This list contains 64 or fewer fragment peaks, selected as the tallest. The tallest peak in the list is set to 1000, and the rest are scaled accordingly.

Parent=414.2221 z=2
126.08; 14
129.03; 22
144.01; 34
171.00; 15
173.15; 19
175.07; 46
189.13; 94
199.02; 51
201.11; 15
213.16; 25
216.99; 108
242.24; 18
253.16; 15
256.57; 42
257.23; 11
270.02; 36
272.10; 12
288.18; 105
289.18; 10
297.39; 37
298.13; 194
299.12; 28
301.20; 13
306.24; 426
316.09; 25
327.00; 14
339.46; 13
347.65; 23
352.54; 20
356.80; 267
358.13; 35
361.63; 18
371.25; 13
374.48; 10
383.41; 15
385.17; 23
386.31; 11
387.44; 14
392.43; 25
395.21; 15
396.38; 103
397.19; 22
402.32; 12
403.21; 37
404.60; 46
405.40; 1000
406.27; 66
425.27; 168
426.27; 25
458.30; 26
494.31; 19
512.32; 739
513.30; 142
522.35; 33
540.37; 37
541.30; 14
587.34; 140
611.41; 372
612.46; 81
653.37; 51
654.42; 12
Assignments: y1 +R 175.07 | y3 +HI 425.27 | y4 +S 512.32 | y5 +V 611.41 | y5++ 306.24 | y6++ +T 356.80 | b2 +DT 216.99 | b3 +V 316.09 | b4 +S 403.21 | b5 +H 540.37 | b6 +I 653.37 | b2-H2O 199.02 | b3-H2O 298.13 | b4-H2O 385.17 | b5-H2O 522.35 | a2 189.13 | y2 or a3 288.18 | precursor-H2O++ 405.40 | y3 isotope 426.27 | y4 isotope 513.30 | b5 isotope 541.30 | y5 isotope 612.46 | b6 isotope 654.42
Best hit: DTVSHIR - 99%
Mods: none | Molecular formula: C34H58N12O12 | Calculated mass: 826.4297 Da | Mass error: -0.1 ppm | Cleavages seen: 6 of 6 | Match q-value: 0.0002 | Precursor neutral mass: 826.430 Da | Stretches of unproven order: none

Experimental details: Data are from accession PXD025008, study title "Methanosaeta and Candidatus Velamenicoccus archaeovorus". Enzyme: trypsin. MS2 spectra: CID, acquired on LTQ Orbitrap Velos. Fragment m/z values are accurate only to about 0.5.